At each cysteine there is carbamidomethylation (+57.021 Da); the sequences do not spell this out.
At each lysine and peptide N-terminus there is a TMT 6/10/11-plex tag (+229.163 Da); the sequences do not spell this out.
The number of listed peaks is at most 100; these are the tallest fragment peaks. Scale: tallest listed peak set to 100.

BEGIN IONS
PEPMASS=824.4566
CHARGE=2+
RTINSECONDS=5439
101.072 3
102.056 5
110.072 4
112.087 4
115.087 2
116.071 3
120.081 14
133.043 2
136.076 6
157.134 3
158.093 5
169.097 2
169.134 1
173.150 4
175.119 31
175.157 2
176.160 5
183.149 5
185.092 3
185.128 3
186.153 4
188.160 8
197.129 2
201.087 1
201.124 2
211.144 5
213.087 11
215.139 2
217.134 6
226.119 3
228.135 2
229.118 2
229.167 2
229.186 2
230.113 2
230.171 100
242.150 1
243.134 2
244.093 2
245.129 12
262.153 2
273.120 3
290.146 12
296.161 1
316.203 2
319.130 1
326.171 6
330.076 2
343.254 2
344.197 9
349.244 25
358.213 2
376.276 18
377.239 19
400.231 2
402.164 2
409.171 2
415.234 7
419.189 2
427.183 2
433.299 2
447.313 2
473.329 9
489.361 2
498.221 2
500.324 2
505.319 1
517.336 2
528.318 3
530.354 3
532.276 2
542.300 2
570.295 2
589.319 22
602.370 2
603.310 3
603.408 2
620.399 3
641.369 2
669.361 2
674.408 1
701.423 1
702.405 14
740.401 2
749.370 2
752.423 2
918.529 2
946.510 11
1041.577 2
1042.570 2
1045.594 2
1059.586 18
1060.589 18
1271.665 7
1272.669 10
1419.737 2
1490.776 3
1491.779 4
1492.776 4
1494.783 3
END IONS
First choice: FPDLPFVALEDR (99%)
Mods: only the fixed ones
Calculated mass: 1646.8871 Da
Share of listed intensity explained: 61%
Protein: 5'(3')-deoxyribonucleotidase, mitochondrial (Nt5m, Q8VCE6)
Location: 53-64
Taxon: Mus musculus
Observed mass: 1646.899 Da
Order taken from the database: P2-D3, P5-V7
Fragment annotation: imm. E (102.056); imm. R-NH3 (112.087); imm. F (120.081); y1-NH3 (158.093); y1 (175.119); whole tag (230.171); y2-NH3 (273.120); y2 (290.146); int. PDL (326.171); int. PFV (344.197); a1 (349.244); int. LPF (358.213); b1 (377.239); y3-NH3 (402.164); int. PFVA (415.234); y3 (419.189); int. PFVAL (528.318); y4 (532.276); int. PDLPF (570.295); b3 (589.319); y5 (603.310); int. PDLPFV (669.361); a4 (674.408); b4 (702.405); y9-H2O (1041.577); b7 (1045.594); y9 (1059.586); y9 isotope (1060.589); y11 (1271.665); y11 isotope (1272.669)

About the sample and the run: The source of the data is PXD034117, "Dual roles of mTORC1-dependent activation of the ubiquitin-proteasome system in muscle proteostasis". The sample analysed here came from Mus musculus. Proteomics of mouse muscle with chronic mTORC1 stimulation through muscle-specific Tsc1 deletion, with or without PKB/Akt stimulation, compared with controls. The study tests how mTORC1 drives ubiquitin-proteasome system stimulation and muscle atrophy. Sample conditions: material: skeletal muscle. enzyme=trypsin. Spectra were acquired on Q Exactive HF.